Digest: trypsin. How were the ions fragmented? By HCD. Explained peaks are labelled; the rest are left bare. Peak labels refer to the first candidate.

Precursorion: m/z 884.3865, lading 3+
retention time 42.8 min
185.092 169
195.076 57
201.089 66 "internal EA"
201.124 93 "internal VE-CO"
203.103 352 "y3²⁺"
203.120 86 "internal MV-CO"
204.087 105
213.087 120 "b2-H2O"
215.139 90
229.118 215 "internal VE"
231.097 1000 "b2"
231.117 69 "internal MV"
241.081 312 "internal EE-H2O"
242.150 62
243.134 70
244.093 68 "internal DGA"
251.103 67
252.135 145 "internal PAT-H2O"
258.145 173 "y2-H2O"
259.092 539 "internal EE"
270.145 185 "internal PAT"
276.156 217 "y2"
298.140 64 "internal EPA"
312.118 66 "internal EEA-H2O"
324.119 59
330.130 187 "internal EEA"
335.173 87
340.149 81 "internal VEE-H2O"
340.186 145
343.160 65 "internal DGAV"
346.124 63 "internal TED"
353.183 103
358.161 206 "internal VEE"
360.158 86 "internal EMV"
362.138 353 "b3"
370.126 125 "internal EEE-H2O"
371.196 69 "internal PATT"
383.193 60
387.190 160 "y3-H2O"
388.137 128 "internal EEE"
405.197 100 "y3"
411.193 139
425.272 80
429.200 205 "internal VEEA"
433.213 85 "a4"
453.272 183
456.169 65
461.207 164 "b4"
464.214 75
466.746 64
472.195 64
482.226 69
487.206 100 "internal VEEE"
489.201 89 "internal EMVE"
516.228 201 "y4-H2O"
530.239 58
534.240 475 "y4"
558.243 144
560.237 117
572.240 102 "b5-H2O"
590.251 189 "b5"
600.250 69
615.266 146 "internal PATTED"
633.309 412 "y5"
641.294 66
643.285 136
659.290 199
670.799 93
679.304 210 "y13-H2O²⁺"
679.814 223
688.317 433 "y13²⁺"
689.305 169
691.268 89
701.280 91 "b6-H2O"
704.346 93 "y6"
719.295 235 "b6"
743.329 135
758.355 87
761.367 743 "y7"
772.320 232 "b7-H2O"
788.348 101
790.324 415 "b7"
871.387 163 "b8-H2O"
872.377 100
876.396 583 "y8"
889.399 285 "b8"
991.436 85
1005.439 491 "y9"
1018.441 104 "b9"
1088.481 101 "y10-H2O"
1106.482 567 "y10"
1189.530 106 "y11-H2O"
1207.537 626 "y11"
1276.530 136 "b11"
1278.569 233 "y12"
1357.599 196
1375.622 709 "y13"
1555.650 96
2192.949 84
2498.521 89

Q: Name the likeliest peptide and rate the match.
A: {"TEMVEEAVEEEPATTEDGAVEEEK": "99%"}

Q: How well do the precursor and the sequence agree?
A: m/z calculated: 884.3849. Resulting error: +1.9 ppm.

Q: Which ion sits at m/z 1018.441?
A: m/z 1018.441 = b9; the first 9 residues (TEMVEEAVE), charge 1+.